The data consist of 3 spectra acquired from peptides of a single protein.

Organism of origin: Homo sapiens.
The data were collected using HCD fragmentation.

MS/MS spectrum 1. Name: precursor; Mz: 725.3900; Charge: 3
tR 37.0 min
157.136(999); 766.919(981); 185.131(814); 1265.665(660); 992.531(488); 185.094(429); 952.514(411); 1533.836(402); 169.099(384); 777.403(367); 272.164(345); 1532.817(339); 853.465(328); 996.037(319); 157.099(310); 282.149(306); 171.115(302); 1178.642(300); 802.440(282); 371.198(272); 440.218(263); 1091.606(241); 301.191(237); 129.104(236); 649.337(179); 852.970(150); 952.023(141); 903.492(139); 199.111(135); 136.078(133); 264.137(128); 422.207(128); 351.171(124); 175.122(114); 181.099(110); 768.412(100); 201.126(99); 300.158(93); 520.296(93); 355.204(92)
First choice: ALSPTTAPAVSSVSKQETIMR
P(correct): 90%
Peak annotations:
157.099,SP-28 internal
157.136,a2
169.099,AP internal
171.115,AV internal
175.122,y1
181.099,PT-18 internal
185.094,SP internal
185.131,b2
199.111,PT internal
201.126,LS internal
272.164,b3
282.149,PTT-18 internal
300.158,PTT internal
355.204,PAVS internal
371.198,PTTA internal
520.296,y4
649.337,y5
766.919,y14(2+)
777.403,y6
802.440,y15(2+)
852.970,y16(2+)
903.492,y17(2+)
952.023,y18(2+)
992.531,y8
1091.606,y9
1178.642,y10
1265.665,y11
1532.817,y14

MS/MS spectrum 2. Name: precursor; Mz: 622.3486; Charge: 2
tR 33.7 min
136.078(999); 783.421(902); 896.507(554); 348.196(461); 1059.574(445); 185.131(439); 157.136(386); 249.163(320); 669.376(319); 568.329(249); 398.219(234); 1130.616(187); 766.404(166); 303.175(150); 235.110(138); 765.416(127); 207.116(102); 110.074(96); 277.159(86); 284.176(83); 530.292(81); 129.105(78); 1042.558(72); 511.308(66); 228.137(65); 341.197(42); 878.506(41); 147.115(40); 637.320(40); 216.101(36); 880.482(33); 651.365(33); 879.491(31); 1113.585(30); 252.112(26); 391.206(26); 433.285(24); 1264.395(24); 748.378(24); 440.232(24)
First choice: IAYLNTGIGGHK
P(correct): 99%
Peak annotations:
110.074,immonium H
129.105,y1-18
136.078,immonium Y
147.115,y1
157.136,a2
185.131,b2
207.116,AY-28 internal
216.101,NT internal
228.137,LN internal
235.110,AY internal
249.163,YL-28 internal
252.112,GGH internal
277.159,YL internal
284.176,y2
341.197,y3
348.196,b3
391.206,YLN internal
398.219,y4
511.308,y5
530.292,y10(2+)
568.329,y6
651.365,y7-18
669.376,y7
765.416,y8-18
766.404,y8-17
783.421,y8
878.506,y9-18
879.491,y9-17
896.507,y9
1042.558,y10-17
1059.574,y10
1113.585,y11-17
1130.616,y11

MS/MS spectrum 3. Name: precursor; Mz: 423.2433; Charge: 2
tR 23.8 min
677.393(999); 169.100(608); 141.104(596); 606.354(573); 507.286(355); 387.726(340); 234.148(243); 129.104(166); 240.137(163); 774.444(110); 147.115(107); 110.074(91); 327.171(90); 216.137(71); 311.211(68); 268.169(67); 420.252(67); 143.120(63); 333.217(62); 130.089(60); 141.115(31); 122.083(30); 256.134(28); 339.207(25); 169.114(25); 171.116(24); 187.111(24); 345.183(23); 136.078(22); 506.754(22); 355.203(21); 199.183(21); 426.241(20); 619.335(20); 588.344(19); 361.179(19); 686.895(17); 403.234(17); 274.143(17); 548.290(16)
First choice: APAVSSVSK
P(correct): 99%
Peak annotations:
129.104,y1-18
130.089,y1-17
141.104,a2
143.120,AV-28 internal
147.115,y1
169.100,b2
171.116,AV internal
187.111,VS internal
216.137,y2-18
234.148,y2
240.137,b3
256.134,VSS-18 internal
268.169,PAV internal
274.143,VSS internal
311.211,a4
333.217,y3
339.207,b4
345.183,AVSS internal
355.203,PAVS internal
361.179,SSVS internal
387.726,y8(2+)
420.252,y4
426.241,b5
507.286,y5
588.344,y6-18
606.354,y6
677.393,y7
774.444,y8

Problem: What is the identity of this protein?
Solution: Transcriptional repressor p66-beta (GATAD2B, Q8WXI9).

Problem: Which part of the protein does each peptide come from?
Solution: ALSPTTAPAVSSVSKQETIMR (484-504), APAVSSVSK (490-498), IAYLNTGIGGHK (553-564).

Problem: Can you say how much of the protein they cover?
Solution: Coverage 6% (33/593 residues).